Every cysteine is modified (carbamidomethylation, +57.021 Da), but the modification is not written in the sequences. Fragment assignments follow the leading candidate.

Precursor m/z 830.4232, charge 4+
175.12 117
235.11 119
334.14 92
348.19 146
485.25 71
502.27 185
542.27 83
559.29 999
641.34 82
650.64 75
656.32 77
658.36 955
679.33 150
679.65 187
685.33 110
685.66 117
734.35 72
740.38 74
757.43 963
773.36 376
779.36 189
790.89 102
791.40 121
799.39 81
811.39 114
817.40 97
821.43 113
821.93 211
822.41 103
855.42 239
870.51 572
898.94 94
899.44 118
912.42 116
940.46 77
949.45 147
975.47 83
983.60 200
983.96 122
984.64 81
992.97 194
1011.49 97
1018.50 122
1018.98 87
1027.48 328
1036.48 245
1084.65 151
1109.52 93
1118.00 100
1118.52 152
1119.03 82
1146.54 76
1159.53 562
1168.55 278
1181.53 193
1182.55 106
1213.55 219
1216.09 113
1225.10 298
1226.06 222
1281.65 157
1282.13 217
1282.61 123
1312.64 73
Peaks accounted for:
y1	175.12
y4	502.27
y5	559.29
y6	658.36
y7	757.43
y8	870.51
y9	983.60
y10	1084.65
b10	1181.53
b13 2+	734.35
b14 2+	790.89
b15 2+	855.42
b16 2+	898.94
b17 2+	949.45
b18 2+	992.97
b19 2+	1036.48
b20 2+	1118.00
b21 2+	1168.55
b21 3+	779.36
b22 2+	1225.10
b23 2+	1281.65
y4-NH3	485.25
y5-NH3	542.27
y6-NH3	641.34
b17-H2O 2+	940.46
b18-H2O 2+	983.96
b19-H2O 2+	1027.48
b20-NH3 2+	1109.52
b21-H2O 2+	1159.53
b22-H2O 2+	1216.09
b14 2+ iso1	791.40
Sequence: WAREHGESLDKASIESTSSYTLLVVGNVNR
Confidence in the match: 99%
Could also be: nothing close
Mods: none
Precursor error: -0.1 ppm
Cleavages seen: 16 of 29
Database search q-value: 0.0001
Protein match: Titin (Ttn, A2ASS6)
Location: 23683-23712
Species: Mus musculus
Order not fixed by the main ion series: W1-D10, K11-S13, N27-N29

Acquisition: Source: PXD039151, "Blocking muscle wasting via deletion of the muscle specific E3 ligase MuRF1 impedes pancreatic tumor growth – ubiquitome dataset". Species of origin: Mus musculus. Digestion enzyme: trypsin. Precursors were fragmented using HCD; instrument: Orbitrap Fusion Lumos.